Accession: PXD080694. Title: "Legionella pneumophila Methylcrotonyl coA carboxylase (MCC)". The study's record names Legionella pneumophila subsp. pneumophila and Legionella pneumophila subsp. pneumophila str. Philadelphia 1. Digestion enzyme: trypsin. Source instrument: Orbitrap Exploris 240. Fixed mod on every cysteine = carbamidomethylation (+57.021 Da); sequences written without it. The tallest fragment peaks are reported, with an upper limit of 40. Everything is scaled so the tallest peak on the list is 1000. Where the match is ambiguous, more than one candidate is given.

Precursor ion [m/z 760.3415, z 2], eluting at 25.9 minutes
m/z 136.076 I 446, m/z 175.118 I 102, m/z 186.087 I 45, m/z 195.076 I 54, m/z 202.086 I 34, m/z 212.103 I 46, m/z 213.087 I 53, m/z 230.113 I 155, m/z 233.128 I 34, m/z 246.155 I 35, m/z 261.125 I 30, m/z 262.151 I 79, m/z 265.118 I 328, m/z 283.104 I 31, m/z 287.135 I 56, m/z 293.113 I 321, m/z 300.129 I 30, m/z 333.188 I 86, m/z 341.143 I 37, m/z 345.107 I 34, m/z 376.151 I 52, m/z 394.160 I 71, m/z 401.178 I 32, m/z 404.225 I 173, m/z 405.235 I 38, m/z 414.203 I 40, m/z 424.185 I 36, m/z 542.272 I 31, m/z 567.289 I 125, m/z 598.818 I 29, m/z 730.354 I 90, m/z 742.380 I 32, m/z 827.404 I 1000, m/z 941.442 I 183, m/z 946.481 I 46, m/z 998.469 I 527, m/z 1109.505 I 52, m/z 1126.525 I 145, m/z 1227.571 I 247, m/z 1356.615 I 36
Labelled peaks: 136.076 imm Y, 175.118 y1, 186.087 int QG, 212.103 int NP, 230.113 int TQ, 233.128 int PY-CO, 246.155 y2, 261.125 int PY, 265.118 a2, 287.135 int TQG, 293.113 b2, 300.129 int QGN, 333.188 y3, 376.151 b3-H2O, 394.160 b3, 401.178 int TQGN, 404.225 y4, 414.203 y7(2+), 424.185 int PYY, 567.289 y5, 730.354 y6, 827.404 y7, 941.442 y8, 998.469 y9, 1109.505 y10-NH3, 1126.525 y10, 1227.571 y11, 1356.615 y12
Hits:
  YETQGNPYYASAR	almost certain
Theoretical neutral mass: 1518.6739 Da
Bond coverage: 12 of 12
Protein's organism: Legionella pneumophila
Peptide ends: one end was not made by the enzyme
Order not shown by the fragments: none